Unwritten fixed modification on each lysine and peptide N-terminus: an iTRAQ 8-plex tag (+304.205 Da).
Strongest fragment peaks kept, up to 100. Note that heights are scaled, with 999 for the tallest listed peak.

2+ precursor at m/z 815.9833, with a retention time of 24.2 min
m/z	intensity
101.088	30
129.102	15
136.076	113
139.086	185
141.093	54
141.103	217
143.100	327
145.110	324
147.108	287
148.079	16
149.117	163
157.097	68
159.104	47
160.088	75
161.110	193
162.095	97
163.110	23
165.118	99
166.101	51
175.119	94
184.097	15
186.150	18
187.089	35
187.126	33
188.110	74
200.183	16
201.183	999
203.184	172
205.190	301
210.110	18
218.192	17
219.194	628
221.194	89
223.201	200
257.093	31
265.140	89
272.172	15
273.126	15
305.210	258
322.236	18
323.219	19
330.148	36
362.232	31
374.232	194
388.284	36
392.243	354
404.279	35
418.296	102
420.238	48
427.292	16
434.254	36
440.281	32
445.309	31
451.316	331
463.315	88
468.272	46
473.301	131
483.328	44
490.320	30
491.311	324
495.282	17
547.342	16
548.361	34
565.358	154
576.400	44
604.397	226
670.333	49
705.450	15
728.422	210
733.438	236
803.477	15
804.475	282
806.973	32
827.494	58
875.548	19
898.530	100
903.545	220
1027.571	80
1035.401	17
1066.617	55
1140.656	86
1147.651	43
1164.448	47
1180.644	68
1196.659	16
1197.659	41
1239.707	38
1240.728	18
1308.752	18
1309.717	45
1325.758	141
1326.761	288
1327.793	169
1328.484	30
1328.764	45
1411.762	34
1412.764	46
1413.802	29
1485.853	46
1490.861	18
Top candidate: SVIEAVYNK, very high, 99%
Elemental formula: C60[13C]14H123N17[15N]2O21
Calculated mass: 1629.9551 Da
Precursor mass error: -1.9 ppm
Intensity explained: 33%
Bond coverage: 8 of 8
Matched peaks:
* 136.076 = Y immonium
* 305.210 = tag ion
* 392.243 = b1
* 451.316 = y1
* 463.315 = a2
* 473.301 = b2-H2O
* 491.311 = b2
* 565.358 = y2
* 576.400 = a3
* 604.397 = b3
* 728.422 = y3
* 733.438 = b4
* 804.475 = b5
* 806.973 = prec-H2O++
* 827.494 = y4
* 875.548 = a6
* 898.530 = y5
* 903.545 = b6
* 1027.571 = y6
* 1066.617 = b7
* 1140.656 = y7
* 1180.644 = b8
* 1239.707 = y8

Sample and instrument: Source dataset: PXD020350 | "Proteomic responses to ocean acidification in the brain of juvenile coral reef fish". This sample is of Acanthochromis polyacanthus origin. The peptides come from proteins digested with trypsin. Spectra from Q Exactive HF.